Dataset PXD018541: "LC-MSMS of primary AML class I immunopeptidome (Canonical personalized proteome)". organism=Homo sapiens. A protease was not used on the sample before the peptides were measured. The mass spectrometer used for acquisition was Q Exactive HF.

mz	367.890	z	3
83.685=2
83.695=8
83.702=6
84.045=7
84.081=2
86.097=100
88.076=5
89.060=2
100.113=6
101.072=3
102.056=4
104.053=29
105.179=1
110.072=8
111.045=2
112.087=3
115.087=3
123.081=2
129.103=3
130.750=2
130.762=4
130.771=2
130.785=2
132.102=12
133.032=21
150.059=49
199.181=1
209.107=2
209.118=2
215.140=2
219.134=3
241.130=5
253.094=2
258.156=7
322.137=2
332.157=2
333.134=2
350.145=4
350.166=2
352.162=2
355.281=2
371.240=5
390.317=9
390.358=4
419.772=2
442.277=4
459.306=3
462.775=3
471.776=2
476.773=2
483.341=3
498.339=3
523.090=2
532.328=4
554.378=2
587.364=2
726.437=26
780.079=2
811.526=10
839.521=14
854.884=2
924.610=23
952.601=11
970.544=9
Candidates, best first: {"TRLAQRLIM": 0.99}
Monoisotopic mass: 1100.6488 Da
Share of listed intensity explained: 63%
Bond coverage: 7 of 8
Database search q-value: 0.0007
Source protein: Sterol regulatory element-binding protein cleavage-activating protein (SCAP, Q12770)
Location: 513-521
Precursor neutral mass: 1100.648 Da
Order not fixed by the main ion series: T1-R2
Explained peaks:
86.097  imm. L/I
150.059  y1
104.053  imm. M
726.437  b6
924.610  a8
839.521  b7
952.601  b8
811.526  a7
84.045  imm. Q-NH3
258.156  b2
371.240  b3
241.130  b2-NH3
442.277  b4
532.328  y4
101.072  imm. Q
112.087  imm. R-NH3